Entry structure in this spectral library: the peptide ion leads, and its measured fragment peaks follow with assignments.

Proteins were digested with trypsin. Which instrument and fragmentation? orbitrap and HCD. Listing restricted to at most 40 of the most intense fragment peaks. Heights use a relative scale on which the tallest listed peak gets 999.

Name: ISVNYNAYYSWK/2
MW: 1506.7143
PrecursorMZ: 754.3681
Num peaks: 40
101.071 128
110.072 140
120.081 339
129.103 422 y1-H2O
130.087 193 y1-NH3
131.118 279
136.076 999 imm(Y)
147.113 397 y1
159.092 379 imm(W)
159.113 333 SV-CO internal
173.129 401 a2
175.120 193
183.113 251 b2-H2O
186.088 138 NA internal
187.108 172 SV internal
201.124 563 b2
214.119 167 VN internal
227.104 145
229.119 140
234.145 212
242.151 168
250.120 200 NY-CO internal
278.115 220 NY internal
282.182 163 b3-H2O
301.152 151 SVN internal
333.193 250 y2
349.149 182 YNA internal
392.158 120 NYN internal
420.227 327 y3
463.194 158 NYNA internal
583.285 429 y4
696.357 172
744.396 184
746.351 202 y5
809.441 118
817.390 199 y6
823.519 131
880.482 133
931.432 216 y7
1162.702 119
Confidence in the match: 0.99

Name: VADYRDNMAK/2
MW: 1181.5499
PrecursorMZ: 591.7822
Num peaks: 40
102.055 91
104.053 248 imm(M)
110.072 268
120.081 91
129.103 999 y1-H2O
130.087 467 y1-NH3
136.076 787 imm(Y)
143.118 312 a2
147.113 715 y1
157.134 97
171.114 180 b2
175.120 193
185.166 273
186.088 87
201.124 132 y2-NH3
218.151 265 y2
223.109 123
234.145 108
244.167 371
277.155 86
315.204 100
365.187 97
445.215 101
449.219 154 y7²⁺
527.296 376
549.243 93 YRDN internal
652.291 84
720.336 94 b6
723.326 95
735.305 107
806.383 88 a7
834.378 486 b7
897.429 228 y7
937.422 328 a8
965.422 162 b8
971.448 171
1008.462 212 a9
1012.455 217 y8
1036.451 85 b9
1083.493 287 y9
Confidence in the match: 0.99

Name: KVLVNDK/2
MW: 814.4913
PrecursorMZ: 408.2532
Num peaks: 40
101.108 61 a1
102.055 185
110.072 198
129.103 999 y1-H2O
130.087 155 y1-NH3
136.076 176
143.118 36
147.113 216 y1
175.120 300
183.150 204
185.166 145
200.177 58 a2
205.120 122
210.161 37 b2-H2O
211.145 59 b2-NH3
213.161 193
226.119 37
228.172 51 b2
230.078 39
235.120 56
246.125 123
247.109 192
260.635 36
262.141 182 y2
274.120 44
295.153 47
312.179 117
327.204 37 LVN internal
329.146 47 VND internal
359.157 107 y3-NH3
376.184 373 y3
392.204 48
399.741 37 prec-NH3²⁺
442.231 44 LVND internal
475.253 227 y4
487.301 99
520.265 47
538.276 67
588.338 349 y5
687.406 223 y6
Confidence in the match: 0.99